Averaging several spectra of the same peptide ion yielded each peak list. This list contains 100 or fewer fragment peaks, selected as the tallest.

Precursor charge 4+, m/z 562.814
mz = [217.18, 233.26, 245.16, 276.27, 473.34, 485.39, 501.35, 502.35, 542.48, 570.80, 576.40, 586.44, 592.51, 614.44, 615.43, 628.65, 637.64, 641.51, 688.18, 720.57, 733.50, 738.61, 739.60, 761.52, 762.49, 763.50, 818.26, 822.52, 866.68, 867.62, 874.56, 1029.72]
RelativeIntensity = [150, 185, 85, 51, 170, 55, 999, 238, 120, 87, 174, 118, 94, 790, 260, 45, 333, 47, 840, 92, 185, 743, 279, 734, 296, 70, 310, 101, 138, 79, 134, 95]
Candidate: SRQEIFLTDEYKPVGKPIK (almost certain)
Formula: C103H166N26O30; Monoisotopic mass: 2247.2263 Da; Share of listed intensity explained: 88%; Cleavages seen: 11 of 18
Interpreted peaks: 473.34 (a4), 485.39 (y4), 501.35 (b4), 502.35 (b4 iso1), 542.48 (y5), 586.44 (a5), 614.44 (b5), 615.43 (b5 iso1), 628.65 (y11-H2O 2+), 637.64 (y11 2+), 641.51 (y6), 688.18 (y12 2+), 720.57 (y7-H2O), 733.50 (a6), 738.61 (y7), 739.60 (y7 iso1), 761.52 (b6), 762.49 (b6 iso1), 818.26 (y14 2+), 866.68 (y8), 867.62 (y8 iso1), 874.56 (b7 or y15 2+), 1029.72 (y9)

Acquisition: Organism of origin: Zea mays. Fragmented by HCD. Fragment masses are of low resolution, good to about 0.5 m/z.